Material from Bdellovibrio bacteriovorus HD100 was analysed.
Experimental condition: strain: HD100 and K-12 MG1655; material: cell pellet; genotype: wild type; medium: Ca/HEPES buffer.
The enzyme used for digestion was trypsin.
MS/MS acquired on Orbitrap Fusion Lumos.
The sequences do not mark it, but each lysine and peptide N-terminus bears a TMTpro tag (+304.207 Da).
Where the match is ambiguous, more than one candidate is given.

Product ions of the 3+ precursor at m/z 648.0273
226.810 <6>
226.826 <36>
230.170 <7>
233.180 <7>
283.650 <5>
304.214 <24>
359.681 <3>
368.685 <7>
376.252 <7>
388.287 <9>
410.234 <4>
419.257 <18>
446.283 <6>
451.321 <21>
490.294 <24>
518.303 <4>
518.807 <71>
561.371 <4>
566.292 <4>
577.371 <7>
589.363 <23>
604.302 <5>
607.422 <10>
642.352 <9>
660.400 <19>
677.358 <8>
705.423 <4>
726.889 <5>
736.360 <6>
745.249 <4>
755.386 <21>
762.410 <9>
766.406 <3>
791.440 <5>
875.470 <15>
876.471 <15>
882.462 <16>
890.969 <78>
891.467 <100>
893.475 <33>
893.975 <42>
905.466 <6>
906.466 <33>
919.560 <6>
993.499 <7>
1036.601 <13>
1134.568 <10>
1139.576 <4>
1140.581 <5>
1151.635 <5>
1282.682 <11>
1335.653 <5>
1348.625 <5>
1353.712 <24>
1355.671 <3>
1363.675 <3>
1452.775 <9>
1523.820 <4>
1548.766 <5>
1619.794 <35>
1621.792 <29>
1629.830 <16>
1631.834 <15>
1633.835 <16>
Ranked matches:
1) NAVAMDSLNDRK (0.99)
Chemical formula: C69[13C]14H142N20[15N]4O26S; Share of listed intensity explained: 38%; Bonds covered: 9 of 11; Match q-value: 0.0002; Protein: Putative lipoprotein (Bd0275, Q6MR26); Neutral mass: 1941.060 Da; Order taken from the database: L8-D10
Peak assignments: 304.214 [y2++]; 410.234 [y4-NH3++]; 419.257 [b1]; 451.321 [y1]; 490.294 [b2]; 518.807 [y6++]; 561.371 [a3]; 589.363 [b3]; 607.422 [y2]; 642.352 [precursor-NH3+++]; 660.400 [b4]; 677.358 [y9++]; 705.423 [y3-NH3]; 726.889 [y10++]; 762.410 [y11++]; 791.440 [b5]; 906.466 [b6]; 993.499 [b7]; 1036.601 [y6]; 1151.635 [y7]; 1282.682 [y8]; 1335.653 [b10]; 1353.712 [y9]; 1452.775 [y10]; 1523.820 [y11]